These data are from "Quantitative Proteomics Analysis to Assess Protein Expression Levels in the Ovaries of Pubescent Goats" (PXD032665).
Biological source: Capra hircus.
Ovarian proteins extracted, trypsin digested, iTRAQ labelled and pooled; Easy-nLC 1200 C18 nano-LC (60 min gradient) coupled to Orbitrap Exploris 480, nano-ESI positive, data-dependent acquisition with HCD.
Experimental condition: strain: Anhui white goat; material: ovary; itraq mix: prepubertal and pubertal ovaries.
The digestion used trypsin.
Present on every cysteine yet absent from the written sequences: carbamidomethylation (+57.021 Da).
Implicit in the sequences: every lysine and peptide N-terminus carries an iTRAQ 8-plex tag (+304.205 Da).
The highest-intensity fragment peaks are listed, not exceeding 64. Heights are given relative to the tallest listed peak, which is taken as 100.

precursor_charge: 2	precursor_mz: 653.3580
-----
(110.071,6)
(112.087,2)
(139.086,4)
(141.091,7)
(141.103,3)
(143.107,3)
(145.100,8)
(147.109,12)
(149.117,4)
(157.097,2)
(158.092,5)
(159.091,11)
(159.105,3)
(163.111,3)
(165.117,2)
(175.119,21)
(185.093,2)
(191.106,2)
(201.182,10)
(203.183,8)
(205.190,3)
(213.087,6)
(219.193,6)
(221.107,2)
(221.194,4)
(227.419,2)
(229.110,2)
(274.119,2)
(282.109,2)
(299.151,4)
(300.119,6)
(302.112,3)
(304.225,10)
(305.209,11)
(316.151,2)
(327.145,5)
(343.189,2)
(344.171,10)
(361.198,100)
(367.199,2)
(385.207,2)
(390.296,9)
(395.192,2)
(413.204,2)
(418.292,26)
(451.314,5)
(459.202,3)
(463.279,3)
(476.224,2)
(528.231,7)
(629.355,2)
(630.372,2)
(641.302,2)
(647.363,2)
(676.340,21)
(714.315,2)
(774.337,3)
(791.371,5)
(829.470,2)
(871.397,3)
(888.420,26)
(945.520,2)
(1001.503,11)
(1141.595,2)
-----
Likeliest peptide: LPDSLDWR
Confidence: high
PTMs: only the fixed ones
Formula: C52[13C]7H92N15[15N]O17
Precursor mass error: -1.3 ppm
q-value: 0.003
Neutral mass: 1304.701 Da
Order not shown by the fragments: S4-L5
Fragment matches: 175.12 y1; 361.20 y2; 476.22 y3; 676.34 y5; 791.37 y6; 888.42 y7; 418.29 b1; 630.37 b3; 945.52 b6; 158.09 y1-NH3; 343.19 y2-H2O; 344.17 y2-NH3; 459.20 y3-NH3; 774.34 y6-NH3; 871.40 y7-NH3; 390.30 a1; 185.09 internal-PD-CO; 213.09 internal-PD; 274.12 internal-DW-CO; 282.11 internal-PDS-H2O; 300.12 internal-PDS; 302.11 internal-DW; 316.15 internal-DSL; 413.20 internal-PDSL; 528.23 internal-PDSLD; 112.09 immonium R-NH3; 159.09 immonium W